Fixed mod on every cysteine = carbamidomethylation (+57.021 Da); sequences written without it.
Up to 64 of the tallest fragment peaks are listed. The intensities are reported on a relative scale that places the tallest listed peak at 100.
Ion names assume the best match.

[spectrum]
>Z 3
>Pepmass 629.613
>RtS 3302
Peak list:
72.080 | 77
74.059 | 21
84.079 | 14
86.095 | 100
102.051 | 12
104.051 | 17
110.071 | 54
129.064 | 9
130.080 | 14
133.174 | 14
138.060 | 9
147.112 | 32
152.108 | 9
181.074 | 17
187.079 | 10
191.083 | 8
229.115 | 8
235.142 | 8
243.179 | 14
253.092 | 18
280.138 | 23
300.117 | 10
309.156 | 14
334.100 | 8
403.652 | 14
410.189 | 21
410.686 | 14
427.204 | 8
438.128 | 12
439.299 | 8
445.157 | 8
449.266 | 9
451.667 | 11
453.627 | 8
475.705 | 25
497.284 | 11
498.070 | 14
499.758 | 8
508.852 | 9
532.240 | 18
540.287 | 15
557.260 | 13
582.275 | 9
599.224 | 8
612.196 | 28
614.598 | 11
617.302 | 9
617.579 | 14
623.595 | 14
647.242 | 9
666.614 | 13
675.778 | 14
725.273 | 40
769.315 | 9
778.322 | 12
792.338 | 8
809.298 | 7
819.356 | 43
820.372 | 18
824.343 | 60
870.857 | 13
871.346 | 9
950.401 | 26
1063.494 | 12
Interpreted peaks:
mz,ion
147.11,y1 +K
74.06,y1^2
617.30,y5
309.16,y5^2
819.36,y7 +SD
410.19,y7^2
950.40,y8 +M
475.71,y8^2
1063.49,y9 +I
532.24,y9^2
253.09,b2 +HD
612.20,b5 +DED
725.27,b6 +I
824.34,b7 +V
870.86,b15^2
72.08,imm(V)
86.10,imm(L/I)
104.05,imm(M)
110.07,imm(H)
Best match: HDDEDIVIMSDHGFEK (99%)
Chemical formula: C80H119N21O30S
Intensity explained: 56%
Cleavages seen: 8 of 15
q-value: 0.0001
Order not fixed by the main ion series: H1-D2, D3-D5, S10-D11, H12-E15

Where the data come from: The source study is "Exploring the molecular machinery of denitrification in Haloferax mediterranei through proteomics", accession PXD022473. organism=Haloferax mediterranei ATCC 33500. Sample details: strain: R-4 (ATCC 33500); material: membrane fraction (detergent micelles); genotype: wild type; treatment: anaerobic with 50 mM nitrate (denitrifying); time: 6 days anaerobic incubation; medium: 20% salt water with 0.5% yeast extract; extract: Triton X-100 solubilised membrane proteins; method: reversed-phase peptide LC, positive ESI QTOF, Auto MS/MS. Proteins were cut into peptides with trypsin. The peptide ions were fragmented by CID.